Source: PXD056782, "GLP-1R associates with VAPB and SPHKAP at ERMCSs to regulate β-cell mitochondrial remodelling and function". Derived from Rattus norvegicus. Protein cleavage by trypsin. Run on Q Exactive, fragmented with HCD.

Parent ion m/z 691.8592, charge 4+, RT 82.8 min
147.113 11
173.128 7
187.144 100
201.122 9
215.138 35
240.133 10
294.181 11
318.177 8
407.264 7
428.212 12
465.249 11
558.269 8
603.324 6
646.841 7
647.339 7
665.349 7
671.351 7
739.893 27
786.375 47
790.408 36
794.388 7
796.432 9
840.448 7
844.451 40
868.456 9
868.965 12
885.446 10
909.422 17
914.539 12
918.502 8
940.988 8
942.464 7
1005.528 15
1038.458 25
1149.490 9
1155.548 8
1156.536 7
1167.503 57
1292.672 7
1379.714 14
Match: KQWDLDVGSGSLVSSSLSKPEVFGNK
Confidence: high
Monoisotopic mass: 2763.4079 Da | Error: -0.1 ppm | Intensity explained: 47% | Cleavages seen: 17 of 25 | From protein: Eukaryotic translation initiation factor 2-alpha kinase 3 (Eif2ak3, Q9Z1Z1) | Protein's organism: Rattus norvegicus | Residues whose order the peaks leave open: K1-D4, G10-S11, S16-L17, P20-V22, G24-N25
Ion assignments: [(147.113, "y1"), (173.128, "int. SL-CO"), (201.122, "int. SL"), (240.133, "b2-NH3"), (318.177, "y3"), (465.249, "y4"), (558.269, "b4"), (603.324, "y11²⁺"), (646.841, "y12²⁺"), (647.339, "y12²⁺ 13C"), (671.351, "b5"), (739.893, "y14²⁺"), (786.375, "b6"), (790.408, "y7"), (796.432, "y15²⁺"), (868.456, "y17²⁺"), (868.965, "y17²⁺ 13C"), (885.446, "b7"), (918.502, "y8"), (942.464, "b8"), (1005.528, "y9"), (1155.548, "b11-H2O"), (1156.536, "b11-NH3"), (1292.672, "y12"), (1379.714, "y13")]
Probably mixed in: TLEEDEEELFK [z=2] - b2 215.138, y2 294.181, y3 407.264, y5 665.349, y6 794.388, y7 909.422, y8 1038.458, y9 1167.503